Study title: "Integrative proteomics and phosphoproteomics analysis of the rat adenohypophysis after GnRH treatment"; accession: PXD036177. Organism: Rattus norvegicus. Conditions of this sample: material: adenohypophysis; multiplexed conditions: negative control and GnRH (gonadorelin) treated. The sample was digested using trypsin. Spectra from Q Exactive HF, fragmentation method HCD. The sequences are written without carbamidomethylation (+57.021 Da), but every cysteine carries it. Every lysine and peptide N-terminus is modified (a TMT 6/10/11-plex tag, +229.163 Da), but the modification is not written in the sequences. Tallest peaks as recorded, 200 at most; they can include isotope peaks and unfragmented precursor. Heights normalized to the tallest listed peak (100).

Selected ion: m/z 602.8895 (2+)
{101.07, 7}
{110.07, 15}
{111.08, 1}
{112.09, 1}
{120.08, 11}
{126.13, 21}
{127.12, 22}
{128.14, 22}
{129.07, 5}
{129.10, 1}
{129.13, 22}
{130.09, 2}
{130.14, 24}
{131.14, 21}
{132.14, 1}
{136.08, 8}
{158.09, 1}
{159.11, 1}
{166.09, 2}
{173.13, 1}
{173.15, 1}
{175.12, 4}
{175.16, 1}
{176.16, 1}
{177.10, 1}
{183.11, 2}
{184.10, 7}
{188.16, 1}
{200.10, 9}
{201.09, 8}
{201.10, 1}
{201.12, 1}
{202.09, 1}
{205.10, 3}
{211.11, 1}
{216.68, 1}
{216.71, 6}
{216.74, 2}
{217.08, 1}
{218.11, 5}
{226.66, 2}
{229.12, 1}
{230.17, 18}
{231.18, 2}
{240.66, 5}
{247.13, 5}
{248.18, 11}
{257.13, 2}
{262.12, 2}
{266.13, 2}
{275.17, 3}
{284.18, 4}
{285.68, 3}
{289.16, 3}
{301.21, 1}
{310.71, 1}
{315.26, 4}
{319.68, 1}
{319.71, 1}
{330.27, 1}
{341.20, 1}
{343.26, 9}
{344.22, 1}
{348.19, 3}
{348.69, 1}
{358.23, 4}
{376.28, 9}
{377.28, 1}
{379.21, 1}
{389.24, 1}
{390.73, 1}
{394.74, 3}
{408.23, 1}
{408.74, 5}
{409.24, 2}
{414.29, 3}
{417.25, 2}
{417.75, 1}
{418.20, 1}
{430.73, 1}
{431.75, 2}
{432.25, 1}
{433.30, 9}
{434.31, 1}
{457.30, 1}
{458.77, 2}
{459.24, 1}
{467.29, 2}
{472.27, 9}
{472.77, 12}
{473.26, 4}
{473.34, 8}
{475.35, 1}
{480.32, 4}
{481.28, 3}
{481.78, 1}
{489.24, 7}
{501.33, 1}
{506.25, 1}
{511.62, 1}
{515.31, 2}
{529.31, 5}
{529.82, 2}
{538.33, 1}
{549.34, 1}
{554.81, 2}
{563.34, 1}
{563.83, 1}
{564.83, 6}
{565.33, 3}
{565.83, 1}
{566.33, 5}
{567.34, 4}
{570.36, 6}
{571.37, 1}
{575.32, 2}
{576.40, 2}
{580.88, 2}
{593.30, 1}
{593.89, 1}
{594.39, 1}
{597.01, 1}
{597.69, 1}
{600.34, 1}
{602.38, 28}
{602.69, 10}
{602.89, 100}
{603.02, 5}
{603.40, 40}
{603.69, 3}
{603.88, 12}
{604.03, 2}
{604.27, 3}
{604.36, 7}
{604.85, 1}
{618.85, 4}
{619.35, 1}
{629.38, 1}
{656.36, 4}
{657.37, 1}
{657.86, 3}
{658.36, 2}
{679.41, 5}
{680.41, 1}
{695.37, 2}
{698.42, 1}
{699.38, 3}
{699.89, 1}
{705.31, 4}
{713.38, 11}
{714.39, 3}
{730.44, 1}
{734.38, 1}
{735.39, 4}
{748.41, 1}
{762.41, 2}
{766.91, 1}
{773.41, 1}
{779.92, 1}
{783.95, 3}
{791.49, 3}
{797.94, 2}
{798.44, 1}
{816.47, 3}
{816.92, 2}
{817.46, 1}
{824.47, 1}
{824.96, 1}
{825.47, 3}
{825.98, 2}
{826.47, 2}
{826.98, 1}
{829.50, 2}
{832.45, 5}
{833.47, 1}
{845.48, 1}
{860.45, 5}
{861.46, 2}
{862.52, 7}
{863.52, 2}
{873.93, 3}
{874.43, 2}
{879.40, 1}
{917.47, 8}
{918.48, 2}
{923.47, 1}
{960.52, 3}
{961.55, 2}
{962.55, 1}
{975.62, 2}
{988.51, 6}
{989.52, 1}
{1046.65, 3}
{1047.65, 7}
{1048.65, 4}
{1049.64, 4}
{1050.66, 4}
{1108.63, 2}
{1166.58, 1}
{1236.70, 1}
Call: LAQSLSK, 30%; IASQTVK, 15%; LANSLTK, 5%
Precursor neutral mass: 1203.764 Da
Peak assignments (first sequence):
  376.28 y1 +K
  576.40 y3 +LS
  791.49 y5 +QS
  862.52 y6 +A
  343.26 b1 +L
  414.29 b2 +A
  629.38 b4 +QS
  829.50 b6 +LS
  315.26 a1
  593.89 parent-18^2+
  602.89 parent^2+
  101.07 Imm-Q
  230.17 intact tag
  126.13 reporter
  127.12 reporter
  128.14 reporter
  129.13 reporter
  130.14 reporter
  131.14 reporter
  132.14 reporter isotope
  231.18 intact tag isotope
  377.28 y1 isotope
  594.39 parent-18^2+ isotope
  863.52 y6 isotope